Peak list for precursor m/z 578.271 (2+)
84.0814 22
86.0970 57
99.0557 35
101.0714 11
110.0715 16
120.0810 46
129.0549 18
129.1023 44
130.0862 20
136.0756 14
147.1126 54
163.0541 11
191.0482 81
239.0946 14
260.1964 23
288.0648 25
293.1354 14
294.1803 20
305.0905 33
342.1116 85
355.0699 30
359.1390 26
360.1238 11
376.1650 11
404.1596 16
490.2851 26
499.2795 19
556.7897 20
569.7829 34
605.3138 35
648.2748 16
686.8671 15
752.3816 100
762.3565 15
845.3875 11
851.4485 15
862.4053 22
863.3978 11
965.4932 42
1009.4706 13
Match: [Carbamyl]-M[Oxidation]NVFDTELK
How sure: 99%
Calculated mass: 1154.5278 Da | Explained intensity: 59% | From protein: Sarcoplasmic/endoplasmic reticulum calcium ATPase 2 (ATP2A2, P16615) | Measured neutral mass: 1154.527 Da | Order not shown by the fragments: T6-E7
Fragment annotation:
| m/z | ion |
|---|---|
| 147.1126 | y1 |
| 260.1964 | y2 |
| 490.2851 | y4 |
| 605.3138 | y5 |
| 752.3816 | y6 |
| 851.4485 | y7 |
| 965.4932 | y8 |
| 191.0482 | b1 |
| 305.0905 | b2 |
| 404.1596 | b3 |
| 129.1023 | y1-18 |
| 130.0862 | y1-17 |
| 288.0648 | b2-17 |
| 163.0541 | a1 |
| 376.1650 | a3 |
| 84.0814 | immonium K-17 |
| 86.0970 | immonium L/I |
| 120.0810 | immonium F |

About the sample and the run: The analysed material came from Homo sapiens. Conditions of this sample: strain: U2OS; extract: His10-SUMO-2 conjugate purification (denaturing). Digestion protease: trypsin. The data were collected using HCD fragmentation.